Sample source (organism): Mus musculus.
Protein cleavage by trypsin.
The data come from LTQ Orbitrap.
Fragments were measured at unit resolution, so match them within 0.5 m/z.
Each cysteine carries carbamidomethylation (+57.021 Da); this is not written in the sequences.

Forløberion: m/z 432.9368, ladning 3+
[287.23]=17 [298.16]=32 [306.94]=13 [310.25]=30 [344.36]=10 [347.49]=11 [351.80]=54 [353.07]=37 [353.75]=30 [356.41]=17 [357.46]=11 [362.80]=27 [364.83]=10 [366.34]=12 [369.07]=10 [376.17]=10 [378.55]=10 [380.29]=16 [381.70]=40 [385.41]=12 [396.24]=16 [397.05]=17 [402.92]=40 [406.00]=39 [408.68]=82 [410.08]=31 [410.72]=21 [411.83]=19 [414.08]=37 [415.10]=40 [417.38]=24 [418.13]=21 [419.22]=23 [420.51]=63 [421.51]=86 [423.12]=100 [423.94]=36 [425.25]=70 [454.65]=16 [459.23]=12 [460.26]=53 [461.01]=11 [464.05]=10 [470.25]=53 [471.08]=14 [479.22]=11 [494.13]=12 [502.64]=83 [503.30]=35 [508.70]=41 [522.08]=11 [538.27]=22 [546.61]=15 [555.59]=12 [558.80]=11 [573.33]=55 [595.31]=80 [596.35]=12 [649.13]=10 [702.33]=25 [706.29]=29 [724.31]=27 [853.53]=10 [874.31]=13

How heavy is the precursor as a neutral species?
Multiplying (m/z − 1.00728) by 3 gives a neutral mass of 1295.789 Da.

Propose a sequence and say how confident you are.
K[Label:13C(6)]LVIIEGDLER[Label:13C(6)] (99%)

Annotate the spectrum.
b5^2 = 287.23, y5^2 = 298.16, y2 = 310.25, b6^2 = 351.80, y6^2 = 362.80, b7^2 = 380.29, y7^2 = 419.22, y3 = 423.12, y3 iso1 = 423.94, b4 = 460.26, y4 = 538.27, b10^2 = 558.80, b5 = 573.33, y5 = 595.31, y5 iso1 = 596.35, b6 = 702.33, y6 = 724.31, b8 = 874.31

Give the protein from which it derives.
Tropomyosin alpha-3 chain (Tpm3, P21107), residues 169 to 179 (shared; other genes: 1).

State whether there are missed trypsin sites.
There are none.